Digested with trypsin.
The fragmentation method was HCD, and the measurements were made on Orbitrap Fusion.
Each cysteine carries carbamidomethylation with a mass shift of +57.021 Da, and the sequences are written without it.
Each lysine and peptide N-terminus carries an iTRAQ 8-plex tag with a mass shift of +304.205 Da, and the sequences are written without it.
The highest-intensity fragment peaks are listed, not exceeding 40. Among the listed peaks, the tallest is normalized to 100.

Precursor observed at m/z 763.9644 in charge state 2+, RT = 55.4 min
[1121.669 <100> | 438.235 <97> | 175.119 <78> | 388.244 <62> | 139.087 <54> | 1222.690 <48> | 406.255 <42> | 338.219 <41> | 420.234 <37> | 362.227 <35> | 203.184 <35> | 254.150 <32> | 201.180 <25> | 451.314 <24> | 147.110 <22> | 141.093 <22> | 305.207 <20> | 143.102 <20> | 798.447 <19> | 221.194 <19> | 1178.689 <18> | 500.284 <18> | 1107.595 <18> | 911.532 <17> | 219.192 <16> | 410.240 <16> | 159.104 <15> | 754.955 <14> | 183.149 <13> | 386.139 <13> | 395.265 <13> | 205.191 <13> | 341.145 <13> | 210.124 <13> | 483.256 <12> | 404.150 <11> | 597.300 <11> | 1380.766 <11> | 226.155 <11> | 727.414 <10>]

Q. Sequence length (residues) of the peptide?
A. It has 11 residues.

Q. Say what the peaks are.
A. 175.119 = y1 | 500.284 = y4 | 727.414 = y6 | 798.447 = y7 | 911.532 = y8 | 1121.669 = y10 | 483.256 = y4-NH3 | 597.300 = y5-NH3 | 754.955 = prec-H2O 2+ | 395.265 = PILA internal

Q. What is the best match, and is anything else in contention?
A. TPILAINPIDR
Probability: 0.99

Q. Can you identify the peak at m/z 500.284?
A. Ion y4 is the peak at m/z 500.284: the last 4 residues (PIDR), charge 1+.

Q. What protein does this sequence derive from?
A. Titin (A0A480SN35), residues 12865 to 12875; number of other genes with the same peptide: 19.